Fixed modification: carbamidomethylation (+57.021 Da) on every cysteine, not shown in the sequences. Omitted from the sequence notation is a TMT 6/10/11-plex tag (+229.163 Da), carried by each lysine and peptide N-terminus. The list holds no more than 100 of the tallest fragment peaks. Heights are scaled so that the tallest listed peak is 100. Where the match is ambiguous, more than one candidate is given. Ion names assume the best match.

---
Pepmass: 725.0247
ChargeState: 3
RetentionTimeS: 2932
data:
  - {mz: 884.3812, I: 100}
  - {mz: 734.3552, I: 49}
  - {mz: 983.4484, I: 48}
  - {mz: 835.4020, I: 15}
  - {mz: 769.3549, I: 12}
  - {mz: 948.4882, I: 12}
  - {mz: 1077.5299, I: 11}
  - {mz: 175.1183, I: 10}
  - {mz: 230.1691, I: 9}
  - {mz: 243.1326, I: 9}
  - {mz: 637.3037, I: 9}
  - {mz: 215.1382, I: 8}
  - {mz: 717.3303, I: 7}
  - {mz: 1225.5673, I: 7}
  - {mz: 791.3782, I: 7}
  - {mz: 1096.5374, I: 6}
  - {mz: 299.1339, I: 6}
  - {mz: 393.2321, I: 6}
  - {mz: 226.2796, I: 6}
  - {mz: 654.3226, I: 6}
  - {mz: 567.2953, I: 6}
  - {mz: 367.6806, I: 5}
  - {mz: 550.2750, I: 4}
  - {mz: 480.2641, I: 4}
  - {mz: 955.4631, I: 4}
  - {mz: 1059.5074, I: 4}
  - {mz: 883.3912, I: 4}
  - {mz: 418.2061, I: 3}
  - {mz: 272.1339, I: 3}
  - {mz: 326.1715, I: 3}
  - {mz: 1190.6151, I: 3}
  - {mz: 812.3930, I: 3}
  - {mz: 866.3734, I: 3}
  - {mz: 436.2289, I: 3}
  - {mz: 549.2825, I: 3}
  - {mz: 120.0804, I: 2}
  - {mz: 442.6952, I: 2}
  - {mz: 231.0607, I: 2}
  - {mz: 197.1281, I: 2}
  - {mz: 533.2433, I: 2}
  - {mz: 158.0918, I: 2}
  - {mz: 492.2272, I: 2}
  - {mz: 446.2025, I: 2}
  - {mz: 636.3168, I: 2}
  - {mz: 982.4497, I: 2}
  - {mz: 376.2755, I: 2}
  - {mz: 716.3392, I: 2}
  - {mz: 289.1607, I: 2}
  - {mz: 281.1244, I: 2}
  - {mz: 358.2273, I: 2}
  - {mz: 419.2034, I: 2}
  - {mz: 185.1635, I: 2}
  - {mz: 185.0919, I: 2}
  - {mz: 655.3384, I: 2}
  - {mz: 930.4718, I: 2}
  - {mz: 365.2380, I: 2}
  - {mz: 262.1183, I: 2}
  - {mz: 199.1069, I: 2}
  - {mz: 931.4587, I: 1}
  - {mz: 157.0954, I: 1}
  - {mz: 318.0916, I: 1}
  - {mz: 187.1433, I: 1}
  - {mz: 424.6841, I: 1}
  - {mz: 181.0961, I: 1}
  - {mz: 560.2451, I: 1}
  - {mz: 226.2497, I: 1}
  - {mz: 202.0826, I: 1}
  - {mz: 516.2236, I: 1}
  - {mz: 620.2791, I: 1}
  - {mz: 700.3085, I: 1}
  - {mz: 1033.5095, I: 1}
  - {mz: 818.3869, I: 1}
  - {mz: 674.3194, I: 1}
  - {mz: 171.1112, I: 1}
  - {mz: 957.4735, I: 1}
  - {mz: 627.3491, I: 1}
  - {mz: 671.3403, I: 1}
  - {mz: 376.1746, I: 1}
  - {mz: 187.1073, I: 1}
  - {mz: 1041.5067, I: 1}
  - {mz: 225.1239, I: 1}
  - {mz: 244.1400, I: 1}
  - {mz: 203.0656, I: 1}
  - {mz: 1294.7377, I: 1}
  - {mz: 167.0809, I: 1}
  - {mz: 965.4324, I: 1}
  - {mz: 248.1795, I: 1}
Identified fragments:
884.3812,b6
734.3552,y6
983.4484,b7
835.4020,y7
769.3549,b5
948.4882,y8
1077.5299,y9
175.1183,y1
230.1691,cleaved tag
243.1326,internal-IE
637.3037,y5
215.1382,internal-LT
717.3303,y6-NH3
1225.5673,b9
1096.5374,b8
299.1339,internal-PSN
393.2321,b1
654.3226,b4
567.2953,b3
367.6806,y6++
550.2750,y4
480.2641,b2
418.2061,y7++
272.1339,y2-NH3
1190.6151,y10
866.3734,b6-H2O
436.2289,y3
549.2825,b3-H2O
120.0804,imm. F
231.0607,internal-DD
197.1281,internal-LT-H2O
533.2433,y4-NH3
158.0918,y1-NH3
446.2025,internal-PSNF
636.3168,b4-H2O
716.3392,y6-H2O
289.1607,y2
281.1244,internal-PSN-H2O
419.2034,y3-NH3
185.0919,internal-PS
930.4718,y8-H2O
365.2380,a1
262.1183,internal-NF
199.1069,internal-TP
931.4587,y8-NH3
157.0954,internal-PS-CO
318.0916,internal-SDD
187.1433,internal-LT-CO
181.0961,internal-TP-H2O
560.2451,internal-PSNFN
202.0826,internal-SN
620.2791,y5-NH3
171.1112,internal-TP-CO
225.1239,internal-IE-H2O
203.0656,internal-SD
167.0809,internal-PS-H2O
965.4324,b7-H2O
Potential peptides:
- YSSSDDVIELTPSNFNR - almost certain, 99%
Chemical formula: C91[13C]4H146N23[15N]O34
Theoretical neutral mass: 2172.0538 Da
Explained intensity: 87%
Cleavages seen: 16 of 16
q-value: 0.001
Source protein: Protein disulfide-isomerase A6 (PDIA6, Q15084)
Residues: 21-37
Species: Homo sapiens
Peptide ends: one end was not made by the enzyme
Residues the ladder does not order: none

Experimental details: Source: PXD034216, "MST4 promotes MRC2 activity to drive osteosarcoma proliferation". Species: Homo sapiens. Conditions of this sample: strain: SaOS-2; material: osteosarcoma cells; tmt mix: MST4 overexpression and empty vector control, three replicates each. The digesting enzyme was trypsin. MS2 spectra: HCD, acquired on Orbitrap Fusion.